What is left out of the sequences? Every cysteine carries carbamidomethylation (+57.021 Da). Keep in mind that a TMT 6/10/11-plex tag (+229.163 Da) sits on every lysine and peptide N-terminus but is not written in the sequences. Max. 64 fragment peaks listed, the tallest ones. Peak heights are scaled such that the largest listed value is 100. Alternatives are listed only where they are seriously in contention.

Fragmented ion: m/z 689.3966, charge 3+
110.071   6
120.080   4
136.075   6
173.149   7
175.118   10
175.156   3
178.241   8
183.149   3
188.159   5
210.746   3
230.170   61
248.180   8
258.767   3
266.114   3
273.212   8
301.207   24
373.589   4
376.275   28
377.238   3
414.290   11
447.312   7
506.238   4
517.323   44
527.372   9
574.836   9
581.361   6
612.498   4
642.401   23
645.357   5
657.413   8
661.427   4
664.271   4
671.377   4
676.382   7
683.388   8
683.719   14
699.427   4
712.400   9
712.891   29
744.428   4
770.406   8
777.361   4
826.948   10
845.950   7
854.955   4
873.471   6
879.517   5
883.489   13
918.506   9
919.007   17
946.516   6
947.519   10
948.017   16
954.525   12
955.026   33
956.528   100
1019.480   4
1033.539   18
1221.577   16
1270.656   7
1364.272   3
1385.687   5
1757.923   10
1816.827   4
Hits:
1. ALLDFEDKNGEK | secure, 99%
PTMs: only the fixed ones
Precursor mass error: +0.8 ppm
Bond coverage: 8 of 11
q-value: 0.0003
Residues the ladder does not order: F5-E6, N9-E11
Marked peaks: y1+ 376.28 | y4+ 676.38 | y5++ 517.32 | y6++ 574.84 | y8++ 712.89 | y9++ 770.41 | y10++ 826.95 | y11++ 883.49 | b1+ 301.21 | b2+ 414.29 | b3+ 527.37 | b4+ 642.40 | b6+ 918.51 | b7+ 1033.54 | b11++ 845.95 | a1+ 273.21 | parent-H2O+++ 683.39 | parent-NH3+++ 683.72 | immonium F 120.08 | whole tag 230.17

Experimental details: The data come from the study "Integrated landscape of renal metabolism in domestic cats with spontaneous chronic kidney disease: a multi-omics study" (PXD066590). Sample: Felis catus. The peptides result from digestion with trypsin. Spectra from Orbitrap Fusion Lumos.